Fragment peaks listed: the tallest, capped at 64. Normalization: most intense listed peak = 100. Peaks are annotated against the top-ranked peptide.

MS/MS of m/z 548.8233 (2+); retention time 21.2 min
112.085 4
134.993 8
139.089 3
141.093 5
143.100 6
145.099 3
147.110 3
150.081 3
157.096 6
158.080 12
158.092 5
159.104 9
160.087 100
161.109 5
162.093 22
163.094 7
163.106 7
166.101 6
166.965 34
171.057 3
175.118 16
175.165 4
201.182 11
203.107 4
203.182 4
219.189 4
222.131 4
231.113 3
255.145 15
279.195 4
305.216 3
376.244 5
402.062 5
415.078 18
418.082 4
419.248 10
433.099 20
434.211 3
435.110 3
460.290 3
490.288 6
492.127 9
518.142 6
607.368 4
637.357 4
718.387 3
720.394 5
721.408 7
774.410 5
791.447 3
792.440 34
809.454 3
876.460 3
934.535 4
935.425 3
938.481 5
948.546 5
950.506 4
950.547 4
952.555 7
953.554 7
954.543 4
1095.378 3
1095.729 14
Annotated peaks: 175.118 -> y1, 460.290 -> y4, 607.368 -> y5, 721.408 -> y6, 376.244 -> b1, 490.288 -> b2, 637.357 -> b3, 809.454 -> b5, 158.092 -> y1-NH3, 222.131 -> y4-NH3++, 720.394 -> b4-H2O, 791.447 -> b5-H2O
Top hit: (itraq8)-ANFTAIR
ID confidence: good
PTMs: an iTRAQ 8-plex tag on the N-terminus; Molecular formula: C42[13C]7H81N14[15N]O13; Theoretical neutral mass: 1095.6343 Da; Bond coverage: 5 of 6; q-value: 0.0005; Protein: Golgi SNAP receptor complex member 1 (Gosr1, O88630); Precursor neutral mass: 1095.632 Da; Residues whose order the peaks leave open: T4-A5

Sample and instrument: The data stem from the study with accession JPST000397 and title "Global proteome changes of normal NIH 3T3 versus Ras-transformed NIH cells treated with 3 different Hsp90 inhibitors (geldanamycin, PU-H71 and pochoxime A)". The sample derives from Mus musculus. Cell pellets after 24 h inhibitor or DMSO treatment; tryptic digestion, iTRAQ 8-plex labelling, peptide fractionation, LC-MS/MS on TripleTOF 5600, quantification with ProteinPilot. Sample details: material: cultured fibroblast cells; time: 24 h treatment; medium: DMEM with 10% fetal bovine serum; mixed in run: normal NIH-3T3 and Ras-transformed NIH-3T3 cells treated with vehicle (DMSO), geldanamycin, PU-H71 or pochoxime A. Proteins were subjected to digestion with trypsin. Acquisition instrument: TripleTOF 5600.